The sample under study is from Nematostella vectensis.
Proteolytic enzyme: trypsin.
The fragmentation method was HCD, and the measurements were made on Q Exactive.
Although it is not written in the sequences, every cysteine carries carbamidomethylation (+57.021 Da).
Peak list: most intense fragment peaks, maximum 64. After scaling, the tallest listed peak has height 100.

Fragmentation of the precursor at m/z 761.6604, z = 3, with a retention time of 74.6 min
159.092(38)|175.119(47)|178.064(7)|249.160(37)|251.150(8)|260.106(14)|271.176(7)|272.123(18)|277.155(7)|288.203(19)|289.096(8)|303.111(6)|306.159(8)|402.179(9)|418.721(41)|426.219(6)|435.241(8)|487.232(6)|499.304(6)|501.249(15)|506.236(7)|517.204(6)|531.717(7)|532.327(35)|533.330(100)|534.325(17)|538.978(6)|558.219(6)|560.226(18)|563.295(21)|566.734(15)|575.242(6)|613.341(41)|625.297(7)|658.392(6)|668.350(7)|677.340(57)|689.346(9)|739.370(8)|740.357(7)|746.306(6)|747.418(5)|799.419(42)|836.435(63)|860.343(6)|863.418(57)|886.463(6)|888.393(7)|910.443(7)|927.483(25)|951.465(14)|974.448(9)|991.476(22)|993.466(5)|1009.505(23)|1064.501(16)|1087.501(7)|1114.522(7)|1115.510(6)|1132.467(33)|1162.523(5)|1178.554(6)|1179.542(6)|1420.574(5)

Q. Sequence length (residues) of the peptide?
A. 17 residues in total.

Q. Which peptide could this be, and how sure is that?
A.
#1 VCYHWNSNACQWNQM[+15.9949]IR (high, 99%)

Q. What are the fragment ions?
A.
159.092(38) W immonium|175.119(47) y1|178.064(7) ?|249.160(37) ?|251.150(8) ?|260.106(14) b2|271.176(7) y2-NH3|272.123(18) ?|277.155(7) ?|288.203(19) y2|289.096(8) ?|303.111(6) ?|306.159(8) ?|402.179(9) ?|418.721(41) ?|426.219(6) ?|435.241(8) y3|487.232(6) ?|499.304(6) ?|501.249(15) ?|506.236(7) ?|517.204(6) ?|531.717(7) ?|532.327(35) ?|533.330(100) ?|534.325(17) ?|538.978(6) ?|558.219(6) b9-NH3^2+|560.226(18) b4|563.295(21) y4|566.734(15) b9^2+|575.242(6) ?|613.341(41) y5-CH4SO|625.297(7) ?|658.392(6) ?|668.350(7) ?|677.340(57) y5|689.346(9) ?|739.370(8) ?|740.357(7) ?|746.306(6) b5|747.418(5) ?|799.419(42) y6-CH4SO|836.435(63) ?|860.343(6) b6|863.418(57) y6|886.463(6) ?|888.393(7) ?|910.443(7) ?|927.483(25) y7-CH4SO|951.465(14) ?|974.448(9) y7-NH3|991.476(22) y7|993.466(5) ?|1009.505(23) ?|1064.501(16) ?|1087.501(7) y8-CH4SO|1114.522(7) ?|1115.510(6) ?|1132.467(33) b9|1162.523(5) ?|1178.554(6) ?|1179.542(6) ?|1420.574(5) ?